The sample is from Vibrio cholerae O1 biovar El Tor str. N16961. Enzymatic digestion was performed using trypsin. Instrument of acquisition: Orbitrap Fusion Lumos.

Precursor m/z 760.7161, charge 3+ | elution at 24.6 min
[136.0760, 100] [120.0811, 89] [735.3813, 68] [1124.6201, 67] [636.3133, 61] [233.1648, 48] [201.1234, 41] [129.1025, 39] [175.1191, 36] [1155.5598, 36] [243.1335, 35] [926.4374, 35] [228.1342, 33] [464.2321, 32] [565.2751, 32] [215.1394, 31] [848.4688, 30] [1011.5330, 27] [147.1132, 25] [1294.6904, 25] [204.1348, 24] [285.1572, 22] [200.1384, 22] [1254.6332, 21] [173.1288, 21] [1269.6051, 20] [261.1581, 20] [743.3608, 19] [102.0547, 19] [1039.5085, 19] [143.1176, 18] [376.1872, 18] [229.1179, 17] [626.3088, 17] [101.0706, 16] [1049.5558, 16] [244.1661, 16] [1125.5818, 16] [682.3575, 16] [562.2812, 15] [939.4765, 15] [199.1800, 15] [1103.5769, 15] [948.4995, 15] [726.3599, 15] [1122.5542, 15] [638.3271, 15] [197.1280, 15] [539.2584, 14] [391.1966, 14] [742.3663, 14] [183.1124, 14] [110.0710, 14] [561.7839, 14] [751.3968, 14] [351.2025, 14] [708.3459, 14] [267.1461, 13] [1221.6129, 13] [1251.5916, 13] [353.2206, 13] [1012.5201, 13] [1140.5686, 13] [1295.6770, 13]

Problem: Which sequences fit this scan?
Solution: EIQHFAAELTEYLVATGMTR
Conf.: firm, 99%

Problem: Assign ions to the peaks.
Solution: 175.1191 y1, 464.2321 y4, 565.2751 y5, 636.3133 y6, 735.3813 y7, 848.4688 y8, 1011.5330 y9, 742.3663 y13^2, 243.1335 b2, 726.3599 b6, 926.4374 b8, 1039.5085 b9, 1140.5686 b10, 1269.6051 b11, 708.3459 b6-H2O, 1122.5542 b10-H2O, 561.7839 b10-H2O^2, 562.2812 b10-NH3^2, 1251.5916 b11-H2O, 626.3088 b11-H2O^2, 102.0547 a1, 215.1394 a2, 101.0706 imm Q, 110.0710 imm H, 120.0811 imm F, 136.0760 imm Y

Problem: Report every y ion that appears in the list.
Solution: y1, y4, y5, y6, y7, y8, y9 and y13.

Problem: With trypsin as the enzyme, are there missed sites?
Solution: None were missed.